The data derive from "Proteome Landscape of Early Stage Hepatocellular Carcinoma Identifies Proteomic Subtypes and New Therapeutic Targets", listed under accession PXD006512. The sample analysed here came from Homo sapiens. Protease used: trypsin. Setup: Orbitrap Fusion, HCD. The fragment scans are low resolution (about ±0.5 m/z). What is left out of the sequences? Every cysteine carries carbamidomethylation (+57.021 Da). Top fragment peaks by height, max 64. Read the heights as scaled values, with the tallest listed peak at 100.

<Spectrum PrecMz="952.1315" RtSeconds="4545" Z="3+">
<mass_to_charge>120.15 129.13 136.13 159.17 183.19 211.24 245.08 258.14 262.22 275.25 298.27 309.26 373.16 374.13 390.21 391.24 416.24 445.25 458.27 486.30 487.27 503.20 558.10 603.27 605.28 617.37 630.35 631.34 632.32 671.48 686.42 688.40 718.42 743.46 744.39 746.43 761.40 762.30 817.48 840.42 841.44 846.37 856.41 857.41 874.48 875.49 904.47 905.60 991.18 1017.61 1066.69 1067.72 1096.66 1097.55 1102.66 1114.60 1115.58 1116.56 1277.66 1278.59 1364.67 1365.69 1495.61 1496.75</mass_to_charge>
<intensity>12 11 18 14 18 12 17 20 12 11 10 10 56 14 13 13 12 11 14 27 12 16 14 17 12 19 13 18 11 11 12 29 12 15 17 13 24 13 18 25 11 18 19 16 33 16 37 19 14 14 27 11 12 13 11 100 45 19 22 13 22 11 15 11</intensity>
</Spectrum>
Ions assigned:
120.15,imm. F
129.13,y1-H2O
136.13,imm. Y
159.17,imm. W
258.14,b2
275.25,y2
373.16,y3-NH3
374.13,y3-NH3 isotope
390.21,y3
445.25,b4-NH3
486.30,y4-NH3 or b8^2
503.20,y4
631.34,y5
688.40,y6
743.46,b6-H2O
744.39,b6-NH3
761.40,b6
762.30,b6 isotope
817.48,y7
856.41,b7-H2O
874.48,b7
875.49,b7 isotope
904.47,y8
905.60,y8 isotope
991.18,y17^2
1017.61,y9
1097.55,y10-NH3
1114.60,y10
1115.58,y10 isotope
1277.66,y11
1278.59,y11 isotope
1364.67,y12
1365.69,y12 isotope
1495.61,y13
1496.75,y13 isotope
Leading candidate: QEFGWLIPM[+15.9949]QLMSYPLSEGQLDQK
How sure: 0.60
Other contenders: QEFGWLIPMQLM[+15.9949]SYPLSEGQLDQK (0.35)
The peaks do not settle the modification site.
Measured neutral mass: 2853.373 Da